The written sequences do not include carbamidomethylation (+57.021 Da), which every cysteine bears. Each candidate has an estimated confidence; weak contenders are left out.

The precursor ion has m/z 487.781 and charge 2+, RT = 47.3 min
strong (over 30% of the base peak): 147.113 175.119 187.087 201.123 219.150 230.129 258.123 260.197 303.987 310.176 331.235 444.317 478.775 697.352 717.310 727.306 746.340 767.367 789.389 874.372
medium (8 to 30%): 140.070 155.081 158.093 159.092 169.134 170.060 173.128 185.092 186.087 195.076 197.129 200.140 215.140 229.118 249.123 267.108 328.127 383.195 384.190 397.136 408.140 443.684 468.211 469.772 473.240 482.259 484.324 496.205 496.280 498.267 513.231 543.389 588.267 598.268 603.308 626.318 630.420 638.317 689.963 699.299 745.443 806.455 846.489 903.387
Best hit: QTDSVLALK
Assignment confidence: 0.99
Modifications: none | Molecular formula: C42H75N11O15 | Theoretical neutral mass: 973.5444 Da | Intensity explained: 23% | Bond coverage: 8 of 8 | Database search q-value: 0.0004 | Protein's organism: Bos taurus | Measured neutral mass: 973.547 Da
Peak annotations:
m/z 147.11: y1
m/z 260.20: y2
m/z 331.24: y3
m/z 444.32: y4
m/z 478.78: parent-H2O^2
m/z 513.23: b5-H2O
m/z 543.39: y5
m/z 626.32: b6-H2O
m/z 630.42: y6
m/z 697.35: b7-H2O
m/z 745.44: y7
m/z 846.49: y8
Looks chimeric with: AWEDYYK/2 at m/z 487.72, with b2 258.12, y2 310.18, y3 473.24, y4 588.27, y5 717.31, y6 903.39

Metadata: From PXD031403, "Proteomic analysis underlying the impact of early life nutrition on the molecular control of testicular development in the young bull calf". The sample analysed here came from Bos taurus. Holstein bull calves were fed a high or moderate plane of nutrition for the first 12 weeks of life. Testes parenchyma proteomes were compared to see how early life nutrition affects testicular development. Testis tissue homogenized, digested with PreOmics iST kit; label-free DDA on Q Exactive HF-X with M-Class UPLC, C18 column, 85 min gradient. Conditions of this sample: material: testes parenchyma. The proteins were cleaved with trypsin. The method of fragmentation was HCD.